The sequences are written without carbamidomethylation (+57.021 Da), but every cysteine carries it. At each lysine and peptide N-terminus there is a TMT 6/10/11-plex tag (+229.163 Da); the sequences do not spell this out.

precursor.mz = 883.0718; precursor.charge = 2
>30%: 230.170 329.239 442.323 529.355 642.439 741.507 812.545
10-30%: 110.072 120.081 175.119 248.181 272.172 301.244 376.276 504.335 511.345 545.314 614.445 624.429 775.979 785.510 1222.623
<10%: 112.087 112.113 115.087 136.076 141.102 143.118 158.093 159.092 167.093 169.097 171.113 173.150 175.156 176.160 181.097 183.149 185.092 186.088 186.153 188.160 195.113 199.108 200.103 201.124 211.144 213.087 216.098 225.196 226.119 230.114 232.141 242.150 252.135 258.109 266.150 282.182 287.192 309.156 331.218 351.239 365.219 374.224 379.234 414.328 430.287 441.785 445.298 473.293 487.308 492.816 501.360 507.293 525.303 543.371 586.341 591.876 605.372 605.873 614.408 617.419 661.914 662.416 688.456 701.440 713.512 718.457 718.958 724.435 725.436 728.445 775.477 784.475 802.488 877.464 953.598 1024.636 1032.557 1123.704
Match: VLSIVAAPPALQK [firm]
Elemental formula: C77[13C]8H147N17[15N]2O20; Mass error: +0.7 ppm; Cleavages seen: 12 of 12; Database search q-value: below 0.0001; Protein: Uracil phosphoribosyltransferase (upp, Q31MH4); Protein's organism: Synechococcus elongatus
Peak annotations:
y1	376.28
y2	504.34
y3	617.42
y4	688.46
y5	785.51
y6²⁺	441.79
y7	953.60
y8	1024.64
y9	1123.70
y11²⁺	662.42
y12²⁺	718.96
b1	329.24
b2	442.32
b3	529.36
b4	642.44
b5	741.51
b6	812.55
y2-NH3	487.31
b3-H2O	511.35
b4-H2O	624.43
a1	301.24
a2	414.33
a3	501.36
a4	614.45
a5	713.51
int AP-CO	141.10
int VA-CO	143.12
int AP	169.10
int VA	171.11
int PP	195.11
int LS	201.12
int LQ	242.15
int APP	266.15
int PAL	282.18
int PPAL	379.23
int PPALQ	507.29
tag ion	230.17
Probably mixed in: SLLASTPTQVLQPQHAALDLAITGLQTDSRR, charge 4, m/z 883.49; its peaks: y1 175.12, y2 331.22, b2 430.29, b3 543.37, b4 614.41, b5 701.44, b6 802.49

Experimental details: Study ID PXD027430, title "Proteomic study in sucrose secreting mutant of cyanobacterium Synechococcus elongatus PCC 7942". Source organism: Synechococcus elongatus PCC 7942 = FACHB-805. Sample details: strain: PCC 7942. The proteins were cleaved with trypsin. Instrument = Q Exactive HF.